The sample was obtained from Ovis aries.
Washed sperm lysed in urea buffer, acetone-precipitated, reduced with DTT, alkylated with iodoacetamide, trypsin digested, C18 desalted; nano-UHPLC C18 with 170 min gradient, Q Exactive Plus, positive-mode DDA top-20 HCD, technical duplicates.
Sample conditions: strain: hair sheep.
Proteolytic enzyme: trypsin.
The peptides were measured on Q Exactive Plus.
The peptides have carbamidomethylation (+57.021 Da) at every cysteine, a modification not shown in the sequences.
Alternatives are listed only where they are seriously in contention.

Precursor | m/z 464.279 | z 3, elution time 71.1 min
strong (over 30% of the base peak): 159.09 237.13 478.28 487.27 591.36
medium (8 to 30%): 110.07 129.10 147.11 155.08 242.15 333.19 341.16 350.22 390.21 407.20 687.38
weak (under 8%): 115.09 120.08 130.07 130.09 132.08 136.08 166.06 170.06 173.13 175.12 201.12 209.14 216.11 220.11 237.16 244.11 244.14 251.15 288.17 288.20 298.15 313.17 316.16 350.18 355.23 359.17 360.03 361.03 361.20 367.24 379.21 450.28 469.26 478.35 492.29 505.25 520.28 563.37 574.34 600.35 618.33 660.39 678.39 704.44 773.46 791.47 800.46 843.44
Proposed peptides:
1. VHLQILSIPGWK 0.99
Modifications: none
Calculated mass: 1389.8133 Da
Share of listed intensity explained: 82%
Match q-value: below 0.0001
Stretches of unproven order: V1-H2
Explained peaks:
110.07: immonium H
129.10: y(1)-H2O+
130.09: y(1)-NH3+
147.11: y(1)+
155.08: internal PG
159.09: immonium W
173.13: internal LS-CO
201.12: internal LS
209.14: a(2)+
216.11: internal GW-CO
237.13: b(2)+
242.15: internal LQ
244.11: internal GW
244.14: y(4)++
251.15: internal HL
316.16: y(2)-NH3+
333.19: y(2)+
341.16: internal PGW
350.22: b(3)+
355.23: internal LQI
379.21: internal HLQ
390.21: y(3)+
450.28: a(4)+
469.26: y(4)-H2O+
478.28: b(4)+
487.27: y(4)+
492.29: internal HLQI
563.37: a(5)+
574.34: b(5)-NH3+
591.36: b(5)+
600.35: y(5)+
687.38: y(6)+
704.44: b(6)+
773.46: b(7)-H2O+
791.47: b(7)+
800.46: y(7)+